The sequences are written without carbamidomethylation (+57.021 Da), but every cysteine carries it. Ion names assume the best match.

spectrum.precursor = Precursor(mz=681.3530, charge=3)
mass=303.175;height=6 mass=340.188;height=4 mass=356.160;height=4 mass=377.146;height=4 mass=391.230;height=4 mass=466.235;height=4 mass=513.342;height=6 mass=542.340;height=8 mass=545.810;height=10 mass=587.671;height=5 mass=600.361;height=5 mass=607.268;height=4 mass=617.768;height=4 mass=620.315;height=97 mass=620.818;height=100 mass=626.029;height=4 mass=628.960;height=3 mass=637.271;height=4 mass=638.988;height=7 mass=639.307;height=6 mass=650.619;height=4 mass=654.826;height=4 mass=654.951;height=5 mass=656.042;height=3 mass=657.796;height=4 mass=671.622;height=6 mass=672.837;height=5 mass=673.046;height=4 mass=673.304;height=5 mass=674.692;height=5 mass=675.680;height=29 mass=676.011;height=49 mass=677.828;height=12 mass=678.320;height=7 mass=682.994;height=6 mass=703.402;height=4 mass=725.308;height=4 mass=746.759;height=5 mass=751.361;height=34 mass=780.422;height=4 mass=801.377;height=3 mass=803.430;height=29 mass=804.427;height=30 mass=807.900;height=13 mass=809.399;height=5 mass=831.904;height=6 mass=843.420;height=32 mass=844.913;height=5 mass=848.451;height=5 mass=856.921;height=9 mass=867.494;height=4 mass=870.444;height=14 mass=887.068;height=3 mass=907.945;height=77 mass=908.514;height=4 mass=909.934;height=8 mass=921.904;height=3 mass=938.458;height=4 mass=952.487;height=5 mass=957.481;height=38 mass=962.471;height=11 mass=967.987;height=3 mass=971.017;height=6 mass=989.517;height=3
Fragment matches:
- y9²⁺ iso1, 620.818
- y9²⁺, 620.315
- y14²⁺, 907.945
- precursor-NH3³⁺ iso1, 676.011
- y15²⁺, 957.481
- y11²⁺, 751.361
- y13²⁺, 843.420
- b7 iso1, 804.427
- b7, 803.430
- precursor-NH3³⁺, 675.680
- b14²⁺, 870.444
- y12²⁺, 807.900
- y10²⁺, 677.828
- y2, 303.175
- y7, 952.487
- b3-NH3, 340.188
Suggested sequence: KVEAIFDMRPYFIEQR - firm
PTMs: none
Formula: C94H144N24O25S
Precursor mass error: -4.1 ppm
Backbone bonds with an ion: 9 of 15
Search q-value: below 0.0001
Protein: S-adenosylmethionine synthase (metK, A0AAC9GIJ6)
Location: 341-356
Order taken from the database: M8-R9, P10-E14, Q15-R16

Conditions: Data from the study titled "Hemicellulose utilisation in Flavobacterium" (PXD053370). The material is from Flavobacterium sp. F52. The sample: strain: DSM2064 (UW101); material: whole cells; medium: minimal A medium with xyloglucan. Digested with trypsin. MS instrument: Orbitrap Fusion.